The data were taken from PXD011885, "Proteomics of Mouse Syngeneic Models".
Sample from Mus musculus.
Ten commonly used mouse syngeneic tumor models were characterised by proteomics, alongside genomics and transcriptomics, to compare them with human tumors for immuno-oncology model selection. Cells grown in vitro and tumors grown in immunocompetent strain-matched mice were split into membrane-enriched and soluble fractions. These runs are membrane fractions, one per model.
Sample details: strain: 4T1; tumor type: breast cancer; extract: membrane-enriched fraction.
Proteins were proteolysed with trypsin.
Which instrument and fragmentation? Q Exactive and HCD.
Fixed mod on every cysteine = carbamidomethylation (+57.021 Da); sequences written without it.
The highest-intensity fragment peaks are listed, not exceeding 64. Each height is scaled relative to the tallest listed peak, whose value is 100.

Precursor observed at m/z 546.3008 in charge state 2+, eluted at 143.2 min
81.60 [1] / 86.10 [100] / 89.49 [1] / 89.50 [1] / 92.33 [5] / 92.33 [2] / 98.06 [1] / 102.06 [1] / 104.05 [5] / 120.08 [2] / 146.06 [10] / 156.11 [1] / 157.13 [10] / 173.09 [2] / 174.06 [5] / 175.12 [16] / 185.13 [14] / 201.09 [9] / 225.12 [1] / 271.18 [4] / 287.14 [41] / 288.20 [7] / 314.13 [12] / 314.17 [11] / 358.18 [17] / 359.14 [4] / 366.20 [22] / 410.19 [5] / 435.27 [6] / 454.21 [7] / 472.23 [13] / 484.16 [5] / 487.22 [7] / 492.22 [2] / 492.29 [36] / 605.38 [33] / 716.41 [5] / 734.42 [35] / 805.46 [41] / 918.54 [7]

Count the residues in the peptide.
It contains 9 residues.

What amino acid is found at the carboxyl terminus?
R (arginine).

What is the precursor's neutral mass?
The m/z less the proton mass (1.00728), all multiplied by 2, is 1090.587 Da.

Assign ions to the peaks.
175.12: y1, 288.20: y2, 435.27: y3, 492.29: y4, 605.38: y5, 734.42: y6, 805.46: y7, 918.54: y8, 174.06: b1, 287.14: b2, 358.18: b3, 487.22: b4, 271.18: y2-NH3, 716.41: y6-H2O, 146.06: a1, 157.13: int. LA-CO, 173.09: int. AE-CO, 185.13: int. LA, 201.09: int. AE, 314.17: int. LAE, 86.10: imm(L/I), 102.06: imm(E), 104.05: imm(M), 120.08: imm(F)

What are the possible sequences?
(ac)-MLAELGFIR (confidence 99%)

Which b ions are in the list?
b1, b2, b3 and b4.

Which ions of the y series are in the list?
y1, y2, y3, y4, y5, y6, y7 and y8.

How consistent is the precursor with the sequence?
A theoretical m/z of 546.2995 puts the error at +2.3 ppm.